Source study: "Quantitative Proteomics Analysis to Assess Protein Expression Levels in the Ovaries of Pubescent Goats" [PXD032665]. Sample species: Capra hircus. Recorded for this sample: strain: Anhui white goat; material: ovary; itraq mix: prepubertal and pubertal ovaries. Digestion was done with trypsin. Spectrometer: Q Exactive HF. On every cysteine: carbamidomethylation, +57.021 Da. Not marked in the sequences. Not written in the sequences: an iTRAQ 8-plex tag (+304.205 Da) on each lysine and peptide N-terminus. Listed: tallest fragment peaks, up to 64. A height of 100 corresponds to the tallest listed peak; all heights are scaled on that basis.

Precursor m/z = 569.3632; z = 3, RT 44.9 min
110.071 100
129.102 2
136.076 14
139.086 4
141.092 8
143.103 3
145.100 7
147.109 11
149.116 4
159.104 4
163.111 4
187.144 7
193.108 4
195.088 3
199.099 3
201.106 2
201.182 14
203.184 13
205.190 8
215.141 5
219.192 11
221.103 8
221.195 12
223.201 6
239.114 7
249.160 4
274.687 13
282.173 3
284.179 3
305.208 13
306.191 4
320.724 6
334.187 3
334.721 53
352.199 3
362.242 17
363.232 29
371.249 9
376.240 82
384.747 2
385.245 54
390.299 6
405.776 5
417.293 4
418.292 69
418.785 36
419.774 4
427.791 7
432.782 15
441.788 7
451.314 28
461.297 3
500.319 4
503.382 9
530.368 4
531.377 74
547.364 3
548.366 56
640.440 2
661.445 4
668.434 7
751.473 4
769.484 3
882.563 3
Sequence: LIHTLYLPK, very strong, 99%
Modified residues: only the fixed ones
Share of listed intensity explained: 69%
Species: Capra hircus
Precursor neutral mass: 1705.068 Da
Interpreted peaks:
110.071 100 H immonium
129.102 2 ?
136.076 14 Y immonium
139.086 4 ?
141.092 8 ?
143.103 3 ?
145.100 7 ?
147.109 11 ?
149.116 4 ?
159.104 4 ?
163.111 4 ?
187.144 7 ?
193.108 4 ?
195.088 3 ?
199.099 3 ?
201.106 2 ?
201.182 14 ?
203.184 13 ?
205.190 8 ?
215.141 5 ?
219.192 11 ?
221.103 8 HT-H2O internal
221.195 12 ?
223.201 6 ?
239.114 7 HT internal
249.160 4 ?
274.687 13 y2++
282.173 3 ?
284.179 3 ?
305.208 13 whole tag
306.191 4 ?
320.724 6 ?
334.187 3 ?
334.721 53 b3++
352.199 3 ?
362.242 17 ?
363.232 29 ?
371.249 9 ?
376.240 82 b4-H2O++
384.747 2 ?
385.245 54 b4++
390.299 6 a1
405.776 5 ?
417.293 4 ?
418.292 69 b1
418.785 36 ?
419.774 4 ?
427.791 7 ?
432.782 15 b5-H2O++
441.788 7 b5++
451.314 28 y1
461.297 3 ?
500.319 4 ?
503.382 9 a2
530.368 4 ?
531.377 74 b2
547.364 3 ?
548.366 56 y2
640.440 2 a3
661.445 4 y3
668.434 7 b3
751.473 4 b4-H2O
769.484 3 b4
882.563 3 b5